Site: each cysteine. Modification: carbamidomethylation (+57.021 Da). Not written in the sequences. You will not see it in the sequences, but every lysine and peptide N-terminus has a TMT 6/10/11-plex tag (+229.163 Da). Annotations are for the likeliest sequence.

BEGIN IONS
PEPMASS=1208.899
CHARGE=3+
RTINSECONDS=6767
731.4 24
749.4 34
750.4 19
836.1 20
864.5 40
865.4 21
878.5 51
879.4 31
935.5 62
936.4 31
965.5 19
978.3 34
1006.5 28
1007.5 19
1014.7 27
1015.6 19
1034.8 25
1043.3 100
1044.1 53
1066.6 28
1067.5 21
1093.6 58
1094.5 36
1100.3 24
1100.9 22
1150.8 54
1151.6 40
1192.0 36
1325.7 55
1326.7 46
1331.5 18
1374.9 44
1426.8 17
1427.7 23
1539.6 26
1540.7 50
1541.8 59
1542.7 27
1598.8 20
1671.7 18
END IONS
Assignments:
  749.4 y5
  864.5 y6 +N[+0.9840]
  935.5 y7 +A
  1006.5 y8 +A
  1093.6 y9 +S
  1539.6 y14
  836.1 y15^2+ +M
  1014.7 y18^2+ +PFI
  1043.3 y19^2+ +G
  1100.3 y20^2+ +N
  1150.8 y21^2+ +T
  731.4 b5
  878.5 b6 +F
  965.5 b7 +S
  1066.6 b8 +T
  1325.7 b10 +CV
  1426.8 b11 +T
  1540.7 b12 +N
  978.3 b16^2+
  1034.8 b17-18^2+ or y19-17^2+
  750.4 y5 13C
  865.4 y6 13C
  879.4 b6 13C
  936.4 y7 13C
  1007.5 y8 13C
  1067.5 b8 13C
  1094.5 y9 13C
  1326.7 b10 13C
  1541.8 b12 13C
Match: GSDELFSTCVTNGPFIMSSNSASAAN[+0.9840]GNDSK [more likely than not] or GSDELFSTCVTNGPFIMSSNSASAANGN[+0.9840]DSK [less likely]
Same sequence; the site is what is uncertain.
Protein: Polypyrimidine tract-binding protein 1 (PTBP1, P26599) | Organism: Homo sapiens

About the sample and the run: The sample was sourced from Homo sapiens. Experimental condition: fraction: 5. Proteins were digested with trypsin. Instrument used: Orbitrap Fusion Lumos. Fragmentation used: CID. Fragment m/z values are accurate only to about 0.5.